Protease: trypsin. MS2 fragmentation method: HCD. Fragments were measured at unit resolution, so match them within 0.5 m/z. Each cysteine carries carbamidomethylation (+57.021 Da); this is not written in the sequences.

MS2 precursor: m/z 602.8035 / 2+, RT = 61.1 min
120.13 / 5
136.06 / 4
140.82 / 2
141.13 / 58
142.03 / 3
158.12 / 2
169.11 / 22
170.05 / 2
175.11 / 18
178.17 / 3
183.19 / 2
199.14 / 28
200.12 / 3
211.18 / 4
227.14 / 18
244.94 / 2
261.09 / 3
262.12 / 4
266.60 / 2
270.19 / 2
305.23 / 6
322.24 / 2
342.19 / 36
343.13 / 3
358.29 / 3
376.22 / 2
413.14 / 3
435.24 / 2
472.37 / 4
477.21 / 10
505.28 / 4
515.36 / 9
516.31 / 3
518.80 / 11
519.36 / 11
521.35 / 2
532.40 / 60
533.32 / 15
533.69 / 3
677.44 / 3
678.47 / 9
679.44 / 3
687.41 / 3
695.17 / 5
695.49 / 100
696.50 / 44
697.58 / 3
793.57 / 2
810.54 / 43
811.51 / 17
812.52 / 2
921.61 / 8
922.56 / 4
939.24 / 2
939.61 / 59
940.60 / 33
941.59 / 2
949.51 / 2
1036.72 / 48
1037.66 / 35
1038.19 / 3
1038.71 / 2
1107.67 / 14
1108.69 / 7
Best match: PAPEDYPLFR
Conf.: firm
Calculated monoisotopic mass: 1203.5924 Da
Error: +0.0 ppm
Bond coverage: 9 of 9
Order not shown by the fragments: none
Peaks accounted for:
120.13 / 5 "imm. F"
136.06 / 4 "imm. Y"
140.82 / 2 "?"
141.13 / 58 "a2"
142.03 / 3 "?"
158.12 / 2 "y1-NH3"
169.11 / 22 "b2"
170.05 / 2 "?"
175.11 / 18 "y1"
178.17 / 3 "?"
183.19 / 2 "?"
199.14 / 28 "?"
200.12 / 3 "?"
211.18 / 4 "?"
227.14 / 18 "?"
244.94 / 2 "?"
261.09 / 3 "?"
262.12 / 4 "?"
266.60 / 2 "?"
270.19 / 2 "?"
305.23 / 6 "y2-NH3"
322.24 / 2 "y2"
342.19 / 36 "?"
343.13 / 3 "?"
358.29 / 3 "?"
376.22 / 2 "?"
413.14 / 3 "?"
435.24 / 2 "y3"
472.37 / 4 "?"
477.21 / 10 "?"
505.28 / 4 "?"
515.36 / 9 "y4-NH3"
516.31 / 3 "y4-NH3 13C"
518.80 / 11 "y8²⁺"
519.36 / 11 "?"
521.35 / 2 "?"
532.40 / 60 "y4"
533.32 / 15 "y4 13C"
533.69 / 3 "?"
677.44 / 3 "y5-H2O"
678.47 / 9 "y5-NH3"
679.44 / 3 "y5-NH3 13C"
687.41 / 3 "?"
695.17 / 5 "?"
695.49 / 100 "y5"
696.50 / 44 "y5 13C"
697.58 / 3 "?"
793.57 / 2 "?"
810.54 / 43 "y6"
811.51 / 17 "y6 13C"
812.52 / 2 "?"
921.61 / 8 "y7-H2O"
922.56 / 4 "?"
939.24 / 2 "?"
939.61 / 59 "y7"
940.60 / 33 "y7 13C"
941.59 / 2 "?"
949.51 / 2 "?"
1036.72 / 48 "y8"
1037.66 / 35 "y8 13C"
1038.19 / 3 "?"
1038.71 / 2 "?"
1107.67 / 14 "y9"
1108.69 / 7 "y9 13C"